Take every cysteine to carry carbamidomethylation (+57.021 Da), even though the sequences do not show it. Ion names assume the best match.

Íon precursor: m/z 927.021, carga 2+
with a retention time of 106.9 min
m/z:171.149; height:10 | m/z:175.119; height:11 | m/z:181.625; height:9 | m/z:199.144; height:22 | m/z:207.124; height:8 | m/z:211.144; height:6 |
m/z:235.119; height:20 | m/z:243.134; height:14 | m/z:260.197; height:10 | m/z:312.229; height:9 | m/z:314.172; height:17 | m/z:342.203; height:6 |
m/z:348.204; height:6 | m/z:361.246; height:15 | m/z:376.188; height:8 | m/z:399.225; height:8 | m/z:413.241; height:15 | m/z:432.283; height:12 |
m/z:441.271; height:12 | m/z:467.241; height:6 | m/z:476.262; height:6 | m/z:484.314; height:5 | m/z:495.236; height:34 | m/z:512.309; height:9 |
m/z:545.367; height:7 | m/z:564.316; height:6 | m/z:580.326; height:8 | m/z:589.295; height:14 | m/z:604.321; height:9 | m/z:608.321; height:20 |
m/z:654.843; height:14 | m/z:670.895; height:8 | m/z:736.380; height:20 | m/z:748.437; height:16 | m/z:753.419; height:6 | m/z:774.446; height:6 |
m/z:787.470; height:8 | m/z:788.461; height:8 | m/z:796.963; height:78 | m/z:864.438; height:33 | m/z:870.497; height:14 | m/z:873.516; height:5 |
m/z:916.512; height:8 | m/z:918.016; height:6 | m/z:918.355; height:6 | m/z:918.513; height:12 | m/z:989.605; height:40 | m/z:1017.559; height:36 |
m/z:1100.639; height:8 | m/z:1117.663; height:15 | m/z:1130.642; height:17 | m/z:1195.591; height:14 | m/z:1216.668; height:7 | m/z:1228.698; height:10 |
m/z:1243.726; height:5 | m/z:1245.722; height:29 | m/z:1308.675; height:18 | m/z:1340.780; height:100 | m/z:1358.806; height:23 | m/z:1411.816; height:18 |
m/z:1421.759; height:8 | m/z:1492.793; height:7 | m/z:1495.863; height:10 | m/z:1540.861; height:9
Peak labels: 260.197 [y2 +LK] | 361.246 [y3 +T] | 432.283 [y4 +A] | 545.367 [y5 +L] | 989.605 [y9] | 1117.663 [y10 +Q] | 1245.722 [y11 +Q] | 1358.806 [y12 +L] | 1495.863 [y13 +H] | 748.437 [y13^2+] | 796.963 [y14^2+ +P] | 870.497 [y15^2+ +F] | 495.236 [b4] | 608.321 [b5 +L] | 736.380 [b6 +Q] | 864.438 [b7 +Q] | 1195.591 [b10 +PSF] | 1308.675 [b11 +L] | 654.843 [b11^2+] | 1421.759 [b12 +L] | 1492.793 [b13 +A] | 1100.639 [y10-NH3] | 1228.698 [y11-NH3] | 589.295 [b10-H2O^2+] | 467.241 [a4] | 580.326 [a5] | 918.016 [precursor-H2O^2+] | 918.513 [precursor-NH3^2+] | 207.124 [internal-PH-CO] | 235.119 [internal-PH] | 348.204 [internal-PHL] | 476.262 [internal-PHLQ] | 604.321 [internal-PHLQQ]
Possible identities: {"(+42.01)-AFPHLQQPSFLLATLK": "high"}
Molecular formula: C89H137N21O22
Share of listed intensity explained: 57%
Bonds covered: 12 of 15
Observed mass: 1852.027 Da
Order not fixed by the main ion series: P8-F10, L15-K16
Another precursor seems to contribute: LFDIFSQQVATVIQSR [z=2] - 175.119 [y1] | 376.188 [b3] | 774.446 [y7] | 873.516 [y8] | 1216.668 [y11]

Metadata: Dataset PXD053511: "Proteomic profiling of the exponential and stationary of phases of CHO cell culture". Sample organism: Cricetulus griseus. The sample: strain: CHO-K1GS (non-antibody producing); material: cell pellet; medium: CD FortiCHO with 4 mM L-glutamine; treatment: cycloheximide before harvest; dose: 100 µg/ml for 5 min; time: 96 h (exponential phase). Proteins were subjected to digestion with trypsin. Instrument and fragmentation method: Orbitrap Eclipse, HCD.